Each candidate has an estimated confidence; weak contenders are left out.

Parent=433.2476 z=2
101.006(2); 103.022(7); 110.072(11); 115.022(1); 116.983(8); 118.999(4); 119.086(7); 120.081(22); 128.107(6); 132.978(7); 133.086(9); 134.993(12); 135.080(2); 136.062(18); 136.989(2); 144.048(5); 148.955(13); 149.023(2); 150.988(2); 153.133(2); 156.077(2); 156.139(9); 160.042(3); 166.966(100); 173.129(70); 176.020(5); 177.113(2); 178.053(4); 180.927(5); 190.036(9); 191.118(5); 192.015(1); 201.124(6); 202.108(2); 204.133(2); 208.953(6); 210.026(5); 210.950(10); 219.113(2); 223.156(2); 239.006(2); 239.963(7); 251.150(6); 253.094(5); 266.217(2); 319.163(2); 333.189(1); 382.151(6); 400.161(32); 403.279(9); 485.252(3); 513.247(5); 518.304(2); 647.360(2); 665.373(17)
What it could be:
1) SIFDHIK(+6) [leaning]
Labelled peaks:
a2 173.129
internal FDH 400.161
immonium F 120.081
y5 665.373
immonium H 110.072
y3 403.279
b2 201.124
internal IFDH 513.247
y4 518.304
y5-H2O 647.360
y2 266.217
y1 153.133
y5²⁺ 333.189

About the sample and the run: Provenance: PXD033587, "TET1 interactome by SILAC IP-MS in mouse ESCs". Organism: Mus musculus. Sample details: material: embryonic stem cells; silac mix: Tet1 FLAG IP (light) vs empty vector IP (heavy). Proteolysis was carried out with trypsin. Peptides were fragmented with HCD and the spectra were recorded on LTQ Orbitrap Velos.